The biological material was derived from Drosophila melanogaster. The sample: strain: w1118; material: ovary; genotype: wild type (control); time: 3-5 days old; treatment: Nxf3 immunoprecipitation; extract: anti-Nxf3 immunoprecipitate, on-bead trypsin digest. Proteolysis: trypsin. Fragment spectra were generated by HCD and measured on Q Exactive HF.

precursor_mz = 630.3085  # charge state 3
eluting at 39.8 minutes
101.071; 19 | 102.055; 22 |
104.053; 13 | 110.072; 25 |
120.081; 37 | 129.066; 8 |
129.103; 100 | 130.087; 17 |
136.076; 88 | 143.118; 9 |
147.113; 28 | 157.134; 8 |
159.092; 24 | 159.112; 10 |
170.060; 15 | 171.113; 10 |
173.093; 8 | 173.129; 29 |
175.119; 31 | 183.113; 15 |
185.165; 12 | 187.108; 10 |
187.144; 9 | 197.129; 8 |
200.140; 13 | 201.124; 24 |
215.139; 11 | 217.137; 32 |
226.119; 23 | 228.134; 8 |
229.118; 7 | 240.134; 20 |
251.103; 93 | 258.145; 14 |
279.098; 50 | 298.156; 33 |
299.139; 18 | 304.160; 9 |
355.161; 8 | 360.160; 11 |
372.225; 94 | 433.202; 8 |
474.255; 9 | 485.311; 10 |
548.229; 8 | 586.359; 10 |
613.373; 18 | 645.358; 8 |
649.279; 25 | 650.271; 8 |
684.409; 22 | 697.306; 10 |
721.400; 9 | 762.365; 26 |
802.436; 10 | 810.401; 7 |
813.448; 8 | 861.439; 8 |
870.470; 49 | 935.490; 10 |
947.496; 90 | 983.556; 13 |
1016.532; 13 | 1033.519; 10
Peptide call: EKPAADLESSVLTDEER
Conf.: very likely
Modifications: none
Precursor error: -1.3 ppm
Share of listed intensity explained: 12%
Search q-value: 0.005
Source protein: Replication factor C subunit 1 (Gnf1, P35600)
Position in protein: 185-201
Species: Drosophila melanogaster
Order not shown by the fragments: E1-K2, P3-S10
Marked peaks:
- 102.055: a1
- 175.119: y1
- 240.134: b2-H2O
- 258.145: b2
- 304.160: y2
- 433.202: y3
- 548.229: y4
- 649.279: y5
- 762.365: y6
- 861.439: y7